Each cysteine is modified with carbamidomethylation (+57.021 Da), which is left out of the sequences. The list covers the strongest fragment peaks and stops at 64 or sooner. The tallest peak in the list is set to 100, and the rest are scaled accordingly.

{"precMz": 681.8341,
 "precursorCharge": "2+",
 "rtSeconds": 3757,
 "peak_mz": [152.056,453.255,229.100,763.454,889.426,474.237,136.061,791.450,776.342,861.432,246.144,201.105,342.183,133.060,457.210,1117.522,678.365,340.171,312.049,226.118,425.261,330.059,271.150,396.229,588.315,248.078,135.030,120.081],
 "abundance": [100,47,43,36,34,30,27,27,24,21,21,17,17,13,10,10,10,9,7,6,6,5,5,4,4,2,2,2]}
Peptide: RNS[Phospho]LPQIPMLN - very high, 99%
Modified residues: phosphorylation on S3
Calculated monoisotopic mass: 1361.6527 Da
Intensity explained: 65%
Backbone bonds with an ion: 5 of 10
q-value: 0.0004
Protein: Protein-tyrosine kinase 2-beta (PTK2B, Q14289)
Specificity: one end was not made by the enzyme
Peak annotations: 133.06 -> y1, 246.14 -> y2, 474.24 -> y4, 271.15 -> b2, 776.34 -> b6, 889.43 -> b7, 1117.52 -> b9, 457.21 -> y4-NH3, 340.17 -> b3-H3PO4, 453.26 -> b4-H3PO4, 678.37 -> b6-H3PO4, 791.45 -> b7-H3PO4, 396.23 -> b7-H3PO4++, 861.43 -> a7, 201.11 -> int(PM-CO), 226.12 -> int(PQ), 229.10 -> int(PM), 342.18 -> int(IPM)

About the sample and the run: The sample was obtained from Homo sapiens. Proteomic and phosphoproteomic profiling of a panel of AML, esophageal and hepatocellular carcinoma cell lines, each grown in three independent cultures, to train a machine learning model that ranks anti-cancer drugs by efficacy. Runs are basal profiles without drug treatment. Sample conditions: material: cancer cell line. The proteins had been digested by trypsin. Data acquired on Q Exactive Plus.